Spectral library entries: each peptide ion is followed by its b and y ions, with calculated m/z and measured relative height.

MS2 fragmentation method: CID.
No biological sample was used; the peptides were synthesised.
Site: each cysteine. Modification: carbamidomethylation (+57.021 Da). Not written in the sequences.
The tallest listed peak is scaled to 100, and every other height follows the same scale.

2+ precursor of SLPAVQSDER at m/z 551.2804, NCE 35
451.22 [100] (y8++)
901.44 [8] (y8)
634.28 [4] (y5)
506.22 [3] (y4)
468.28 [2] (b5)
304.16 [2] (y2)
733.35 [2] (y6)
201.12 [2] (b2)
596.34 [1] (b6)
804.38 [1] (y7)
369.21 [1] (b4)
798.40 [1] (b8)
419.19 [1] (y3)
927.44 [1] (b9)
683.37 [1] (b7)
298.18 [1] (b3)
175.12 [1] (y1)
367.18 [1] (y6++)
1014.52 [1] (y9)

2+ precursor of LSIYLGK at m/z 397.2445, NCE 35
593.37 [100] (y5)
680.40 [38] (y6)
201.12 [36] (b2)
480.28 [29] (y4)
297.19 [7] (y5++)
317.22 [4] (y3)
204.13 [3] (y2)
477.27 [2] (b4)
314.21 [2] (b3)
590.35 [1] (b5)
340.70 [1] (y6++)
147.11 [1] (y1)
647.38 [1] (b6)

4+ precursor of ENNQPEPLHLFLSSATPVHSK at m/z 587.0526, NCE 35
567.32 [100] (y5)
817.46 [54] (y15++)
668.37 [41] (y6)
701.37 [28] (y19+++)
839.42 [25] (b15++)
663.36 [23] (y18+++)
930.50 [22] (y17++)
486.19 [21] (b4)
284.17 [16] (y5++)
739.39 [16] (y20+++)
739.41 [16] (y7)
712.29 [16] (b6)
712.39 [16] (y13++)
913.47 [14] (y9)
470.27 [14] (y4)
358.14 [14] (b3)
457.24 [13] (y9++)
826.44 [12] (y8)
334.69 [12] (y6++)
809.34 [11] (b7)
475.26 [11] (y13+++)
760.38 [11] (b13++)
513.78 [11] (y10++)
512.96 [10] (y14+++)
244.09 [9] (b2)
660.32 [8] (b11++)
413.72 [7] (y8++)
881.98 [6] (y16++)
370.21 [6] (y7++)
342.86 [5] (y10+++)
234.14 [5] (y2)
704.69 [5] (b19+++)
371.20 [3] (y3)
429.57 [3] (y12+++)
1026.56 [3] (y10)
922.43 [3] (b8)
889.94 [3] (b16++)
1059.49 [2] (b9)
235.64 [2] (y4++)
305.16 [2] (y9+++)
223.46 [1] (y6+++)
276.15 [1] (y8+++)
988.00 [1] (b18++)
1173.63 [1] (y11)
247.14 [1] (y7+++)
186.11 [1] (y3++)
1286.71 [1] (y12)
583.25 [1] (b5)
586.79 [1] (b10++)
994.53 [1] (y18++)
1172.57 [1] (b10)
587.32 [1] (y11++)
938.47 [1] (b17++)
1100.05 [1] (b20++)
189.78 [1] (y5+++)

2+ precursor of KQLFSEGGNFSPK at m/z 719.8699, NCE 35
1182.58 [100] (y11)
1069.49 [90] (y10)
922.43 [85] (y9)
646.82 [71] (b12++)
706.35 [64] (y7)
1195.57 [51] (b11)
1310.64 [50] (y12)
835.39 [26] (y8)
244.17 [21] (y2)
655.82 [18] (y12++)
517.31 [18] (b4)
331.20 [16] (y3)
1108.54 [15] (b10)
733.39 [12] (b6)
649.33 [11] (y6)
370.24 [10] (b3)
604.35 [9] (b5)
1292.63 [7] (b12)
592.31 [7] (y5)
478.27 [6] (y4)
257.16 [5] (b2)
961.47 [5] (b9)
790.41 [4] (b7)
554.77 [4] (b10++)
598.29 [2] (b11++)
535.25 [2] (y10++)
847.43 [2] (b8)
481.24 [1] (b9++)
325.17 [1] (y6++)
418.20 [1] (y8++)

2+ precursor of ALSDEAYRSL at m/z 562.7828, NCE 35
497.24 [100] (b9++)
940.44 [68] (y8)
375.24 [56] (y3)
906.43 [53] (b8)
538.30 [51] (y4)
470.72 [35] (y8++)
609.34 [34] (y5)
219.13 [28] (y2)
750.33 [26] (b7)
738.38 [24] (y6)
527.26 [21] (y9++)
453.72 [20] (b8++)
587.27 [19] (b6)
853.41 [19] (y7)
516.23 [18] (b5)
993.46 [16] (b9)
387.19 [15] (b4)
185.13 [10] (b2)
272.16 [5] (b3)
427.21 [3] (y7++)
305.17 [1] (y5++)

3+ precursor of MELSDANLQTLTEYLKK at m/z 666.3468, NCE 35
812.43 [100] (y14++)
933.50 [63] (y16++)
261.09 [26] (b2)
768.92 [23] (y13++)
711.40 [13] (y12++)
374.17 [8] (b3)
925.96 [4] (b16++)
675.89 [3] (y11++)
781.45 [2] (y6)
995.58 [2] (y8)
461.21 [2] (b4)
576.23 [1] (b5)
1123.64 [1] (y9)
618.86 [1] (y10++)
551.36 [1] (y4)
498.29 [1] (y8++)
894.53 [1] (y7)
562.32 [1] (y9++)
680.40 [1] (y5)
388.29 [1] (y3)
761.31 [1] (b7)
1236.72 [1] (y10)
874.40 [1] (b8)
647.27 [1] (b6)
1350.76 [1] (y11)
275.21 [1] (y2)
1103.50 [1] (b10)
391.23 [1] (y6++)
1446.68 [1] (b13)
1216.59 [1] (b11)
1722.83 [1] (b15)
447.77 [1] (y7++)
1002.46 [1] (b9)
1609.74 [1] (b14)
1421.80 [1] (y12)
276.18 [1] (y4++)

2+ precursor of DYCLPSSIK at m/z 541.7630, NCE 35
804.43 [100] (y7)
531.31 [85] (y5)
644.40 [59] (y6)
439.13 [52] (b3)
402.72 [33] (y7++)
279.10 [25] (b2)
552.21 [12] (b4)
936.41 [5] (b8)
484.25 [4] (y8++)
434.26 [3] (y4)
347.23 [2] (y3)
649.27 [2] (b5)
260.20 [1] (y2)
736.30 [1] (b6)
823.33 [1] (b7)
266.16 [1] (y5++)
967.49 [1] (y8)

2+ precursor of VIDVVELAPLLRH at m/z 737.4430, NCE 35
635.40 [100] (y5)
706.44 [54] (y6)
948.56 [40] (y8)
819.52 [30] (y7)
1047.63 [23] (y9)
839.49 [22] (b8)
655.37 [19] (b6)
1318.81 [15] (b12)
631.37 [13] (y11++)
427.26 [13] (b4)
768.45 [12] (b7)
328.19 [10] (b3)
573.85 [7] (y10++)
526.32 [6] (b5)
312.18 [5] (y2)
538.35 [4] (y4)
1261.73 [4] (y11)
1049.62 [3] (b10)
1162.71 [3] (b11)
425.26 [3] (y3)
687.91 [2] (y12++)
524.32 [2] (y9++)
1146.70 [2] (y10)
659.91 [1] (b12++)
936.54 [1] (b9)
474.78 [1] (y8++)
353.72 [1] (y6++)
410.26 [1] (y7++)

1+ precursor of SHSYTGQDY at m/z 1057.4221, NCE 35
876.35 [100] (b8)
761.32 [52] (b7)
833.33 [29] (y7)
746.30 [27] (y6)
583.24 [18] (y5)
576.24 [17] (b5)
475.19 [11] (b4)
633.26 [10] (b6)
970.39 [6] (y8)
482.19 [5] (y4)
312.13 [3] (b3)
425.17 [3] (y3)
297.11 [1] (y2)